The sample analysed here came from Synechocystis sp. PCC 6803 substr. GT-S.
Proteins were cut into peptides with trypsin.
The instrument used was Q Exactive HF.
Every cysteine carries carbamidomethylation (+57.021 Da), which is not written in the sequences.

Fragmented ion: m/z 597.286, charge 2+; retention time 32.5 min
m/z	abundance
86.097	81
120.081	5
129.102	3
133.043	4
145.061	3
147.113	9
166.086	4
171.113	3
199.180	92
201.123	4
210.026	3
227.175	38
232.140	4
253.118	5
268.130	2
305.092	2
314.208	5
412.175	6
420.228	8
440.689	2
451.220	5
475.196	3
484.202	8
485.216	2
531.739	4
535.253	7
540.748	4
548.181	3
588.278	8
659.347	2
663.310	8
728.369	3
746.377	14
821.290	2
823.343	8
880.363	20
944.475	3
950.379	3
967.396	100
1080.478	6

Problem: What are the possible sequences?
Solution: LLSGCQDCLK (confidence 0.99)

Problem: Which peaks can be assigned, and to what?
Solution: 86.097 [imm(L/I)] | 129.102 [y1-H2O] | 133.043 [imm(C(cam))] | 145.061 [int(SG)] | 147.113 [y1] | 199.180 [a2] | 201.123 [int(LS)] | 227.175 [b2] | 305.092 [int(SGC)] | 314.208 [b3] | 412.175 [y6²⁺] | 420.228 [y3] | 440.689 [y7²⁺] | 475.196 [y8-H2O²⁺] | 484.202 [y8²⁺] | 531.739 [y9-H2O²⁺] | 535.253 [y4] | 540.748 [y9²⁺] | 588.278 [precursor-H2O²⁺] | 663.310 [y5] | 823.343 [y6] | 880.363 [y7] | 950.379 [y8-NH3] | 967.396 [y8] | 1080.478 [y9]

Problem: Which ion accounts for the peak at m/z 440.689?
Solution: The signal at m/z 440.689 corresponds to y7²⁺, namely the last 7 residues (GCQDCLK), charge 2+.

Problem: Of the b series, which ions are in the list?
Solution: b2 and b3.

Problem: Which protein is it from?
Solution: 6,7-dimethyl-8-ribityllumazine synthase (ribH, P73527), residues 32 to 41.

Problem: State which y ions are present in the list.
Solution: y1, y3, y4, y5, y6, y7, y8 and y9.